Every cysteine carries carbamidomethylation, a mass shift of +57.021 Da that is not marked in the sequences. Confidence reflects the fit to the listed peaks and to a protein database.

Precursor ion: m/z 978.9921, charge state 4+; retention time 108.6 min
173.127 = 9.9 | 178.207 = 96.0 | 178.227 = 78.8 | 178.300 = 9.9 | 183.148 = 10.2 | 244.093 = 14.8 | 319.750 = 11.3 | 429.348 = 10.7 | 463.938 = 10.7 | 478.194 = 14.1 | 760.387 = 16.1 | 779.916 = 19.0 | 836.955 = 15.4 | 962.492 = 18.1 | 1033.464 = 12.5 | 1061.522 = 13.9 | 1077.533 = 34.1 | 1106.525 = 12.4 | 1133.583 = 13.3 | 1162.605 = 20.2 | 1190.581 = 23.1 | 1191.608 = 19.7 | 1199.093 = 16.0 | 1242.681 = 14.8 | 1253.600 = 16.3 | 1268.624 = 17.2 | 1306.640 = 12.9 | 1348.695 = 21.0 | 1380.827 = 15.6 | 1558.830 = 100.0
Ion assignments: 962.492 -> y8, 1162.605 -> y10 +TV, 1348.695 -> y11 +W, 1558.830 -> y13 +PI, 779.916 -> y13²⁺, 244.093 -> b2 +EN, 1077.533 -> b8, 760.387 -> y6-NH3, 1253.600 -> y21-NH3²⁺, 478.194 -> SDQF internal
Matches: {"ENLSK[+114.0429]DLYLISQMDSDQFIPIWTVANMEEIKK": "tentative"}

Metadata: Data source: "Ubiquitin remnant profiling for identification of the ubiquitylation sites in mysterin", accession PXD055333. Sample source (organism): Homo sapiens. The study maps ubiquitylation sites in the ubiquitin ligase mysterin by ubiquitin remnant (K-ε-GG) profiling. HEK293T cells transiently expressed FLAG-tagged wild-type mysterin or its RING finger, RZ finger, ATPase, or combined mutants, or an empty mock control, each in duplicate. The sample: strain: HEK293T; material: cells; genotype: mysterin RING finger mutant (H4014N) overexpression; extract: K-ε-GG ubiquitin remnant peptide enrichment. Protease: trypsin. Spectra from Orbitrap Fusion Lumos, fragmentation method HCD.